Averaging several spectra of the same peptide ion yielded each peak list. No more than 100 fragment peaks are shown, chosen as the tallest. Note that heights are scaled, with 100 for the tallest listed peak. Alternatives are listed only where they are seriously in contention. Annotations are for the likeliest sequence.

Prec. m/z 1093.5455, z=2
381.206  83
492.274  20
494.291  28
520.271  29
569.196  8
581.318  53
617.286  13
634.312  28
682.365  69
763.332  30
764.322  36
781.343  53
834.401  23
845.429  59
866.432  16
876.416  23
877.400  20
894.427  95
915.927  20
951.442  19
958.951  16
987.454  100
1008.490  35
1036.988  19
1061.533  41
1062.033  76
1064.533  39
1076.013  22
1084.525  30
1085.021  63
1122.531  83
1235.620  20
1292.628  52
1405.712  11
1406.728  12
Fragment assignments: 381.206 [y3+], 492.274 [a5+], 494.291 [y4+], 520.271 [b5+], 581.318 [y5+], 617.286 [b6-NH3+], 634.312 [b6+], 682.365 [y6+], 763.332 [b7-H2O+], 764.322 [b7-NH3+], 781.343 [b7+], 845.429 [y7+], 866.432 [a8+], 876.416 [b8-H2O+], 877.400 [b8-NH3+], 894.427 [b8+], 951.442 [b9+], 958.951 [y16++], 987.454 [y17++], 1008.490 [y8+], 1036.988 [y18++], 1061.533 [p-CH4SO++], 1062.033 [p-CH4SO++ M+1], 1064.533 [b10+], 1084.525 [p-H2O++], 1085.021 [p-NH3++], 1122.531 [y9+], 1235.620 [y10+], 1292.628 [y11+], 1405.712 [y12+], 1406.728 [y12+ M+1]
ID: LVGSYNM(+15.99)LGINYYTSIFSK
Probability: 0.99
Modifications: oxidation on M7; Chemical formula: C101H152N22O30S; Protein: 4-hydroxy-7-methoxy-3-oxo-3,4-dihydro-2H-1,4-benzoxazin-2-yl glucoside beta-D-glucosidase 2, chloroplastic (GLU2, Q41761); Location: 372-390; Species: Zea mays; Stretches of unproven order: S4-Y5, F17-K19

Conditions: Sample from Zea mays. Method used for fragmentation: CID.